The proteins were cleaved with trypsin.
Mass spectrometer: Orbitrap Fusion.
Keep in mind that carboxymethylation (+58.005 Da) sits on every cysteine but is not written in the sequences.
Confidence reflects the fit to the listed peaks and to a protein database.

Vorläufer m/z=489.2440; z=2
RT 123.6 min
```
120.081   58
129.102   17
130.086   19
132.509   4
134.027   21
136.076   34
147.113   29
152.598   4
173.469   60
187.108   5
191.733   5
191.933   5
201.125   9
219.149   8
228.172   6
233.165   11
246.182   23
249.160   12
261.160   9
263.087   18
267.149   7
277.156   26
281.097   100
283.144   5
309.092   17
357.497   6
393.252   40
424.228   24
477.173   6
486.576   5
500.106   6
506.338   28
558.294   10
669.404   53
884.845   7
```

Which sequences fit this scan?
{"CFYIFVK": 0.99}

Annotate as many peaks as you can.
120.081	F immonium
129.102	y1-H2O
130.086	y1-NH3
134.027	a1
136.076	Y immonium
147.113	y1
228.172	y2-H2O
233.165	IF-CO internal
246.182	y2
249.160	YI-CO internal
261.160	IF internal
277.156	YI internal
281.097	a2
309.092	b2
393.252	y3
424.228	FYI internal
506.338	y4
669.404	y5